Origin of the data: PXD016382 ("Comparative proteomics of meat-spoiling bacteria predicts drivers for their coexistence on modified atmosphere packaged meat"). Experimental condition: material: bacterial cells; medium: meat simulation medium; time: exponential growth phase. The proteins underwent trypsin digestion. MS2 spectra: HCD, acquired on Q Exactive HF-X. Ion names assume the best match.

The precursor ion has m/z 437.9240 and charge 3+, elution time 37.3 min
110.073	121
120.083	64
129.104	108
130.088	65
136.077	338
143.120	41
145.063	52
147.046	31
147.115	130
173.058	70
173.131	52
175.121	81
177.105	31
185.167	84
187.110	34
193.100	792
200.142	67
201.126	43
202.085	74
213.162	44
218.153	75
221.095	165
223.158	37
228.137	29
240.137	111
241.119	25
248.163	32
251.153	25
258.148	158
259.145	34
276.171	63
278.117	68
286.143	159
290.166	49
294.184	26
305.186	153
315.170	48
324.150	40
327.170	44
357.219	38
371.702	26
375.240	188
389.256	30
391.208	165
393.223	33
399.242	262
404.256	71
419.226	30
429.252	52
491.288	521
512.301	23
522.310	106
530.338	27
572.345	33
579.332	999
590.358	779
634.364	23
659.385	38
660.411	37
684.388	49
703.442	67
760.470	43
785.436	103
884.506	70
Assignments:
- 175.121: y1
- 375.240: y3
- 512.301: y4
- 684.388: y6
- 785.436: y7
- 393.223: y7^2
- 884.506: y8
- 201.126: b2
- 315.170: b3
- 173.131: a2
- 110.073: H immonium
Top hit: ISNIVTTAHISR 90%
Bonds covered: 8 of 11 | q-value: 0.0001 | Neutral mass: 1310.750 Da | Residues whose order the peaks leave open: I1-S2, T7-A8, I10-S11